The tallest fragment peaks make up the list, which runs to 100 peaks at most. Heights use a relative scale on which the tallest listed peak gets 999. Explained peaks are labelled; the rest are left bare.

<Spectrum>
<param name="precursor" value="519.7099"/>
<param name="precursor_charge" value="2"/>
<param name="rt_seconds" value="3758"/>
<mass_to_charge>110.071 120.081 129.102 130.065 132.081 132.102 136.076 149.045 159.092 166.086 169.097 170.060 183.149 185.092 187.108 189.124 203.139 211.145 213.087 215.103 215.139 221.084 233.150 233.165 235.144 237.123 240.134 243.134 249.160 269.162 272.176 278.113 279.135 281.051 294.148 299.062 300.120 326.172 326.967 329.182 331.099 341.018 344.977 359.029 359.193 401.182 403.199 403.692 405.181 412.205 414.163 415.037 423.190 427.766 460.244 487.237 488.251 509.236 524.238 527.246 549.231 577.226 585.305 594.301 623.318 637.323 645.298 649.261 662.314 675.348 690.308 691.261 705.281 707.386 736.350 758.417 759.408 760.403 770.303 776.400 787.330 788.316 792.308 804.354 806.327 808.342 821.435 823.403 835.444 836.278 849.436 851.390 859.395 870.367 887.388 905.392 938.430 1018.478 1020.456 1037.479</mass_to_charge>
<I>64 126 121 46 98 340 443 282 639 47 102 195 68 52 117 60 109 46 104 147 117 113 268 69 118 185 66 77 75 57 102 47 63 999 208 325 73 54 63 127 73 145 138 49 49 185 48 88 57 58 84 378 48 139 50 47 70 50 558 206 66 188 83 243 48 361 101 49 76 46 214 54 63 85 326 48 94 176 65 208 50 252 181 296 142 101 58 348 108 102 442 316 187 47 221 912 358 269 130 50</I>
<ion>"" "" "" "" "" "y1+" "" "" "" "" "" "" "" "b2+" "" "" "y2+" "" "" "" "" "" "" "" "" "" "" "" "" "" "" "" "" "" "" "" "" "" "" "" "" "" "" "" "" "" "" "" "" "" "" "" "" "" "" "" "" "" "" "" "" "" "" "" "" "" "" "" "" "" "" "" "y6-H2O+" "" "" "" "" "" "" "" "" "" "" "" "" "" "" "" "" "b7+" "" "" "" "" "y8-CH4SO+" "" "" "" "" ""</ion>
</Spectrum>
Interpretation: SPMEM[+15.9949]EDAL
Chance of being right: 65%
Alternative assignments: SPM[+15.9949]EMEDAL - 25%
From protein: Zinc finger protein 217 (ZNF217, O75362); Position in protein: 30-38; Observed mass: 1037.405 Da

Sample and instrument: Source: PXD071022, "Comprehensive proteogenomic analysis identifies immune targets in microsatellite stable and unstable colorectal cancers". The sample material stems from Homo sapiens. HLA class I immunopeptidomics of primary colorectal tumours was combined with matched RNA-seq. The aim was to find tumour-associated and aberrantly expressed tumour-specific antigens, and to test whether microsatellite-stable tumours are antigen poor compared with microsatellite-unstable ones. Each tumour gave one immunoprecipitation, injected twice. Conditions of this sample: material: primary tumor tissue (large intestine); clinical group: colorectal adenocarcinoma; extract: HLA class I peptides (W6/32 immunoprecipitation). No digest: the peptides were measured without adding a protease. The peptides were measured on Orbitrap Ascend.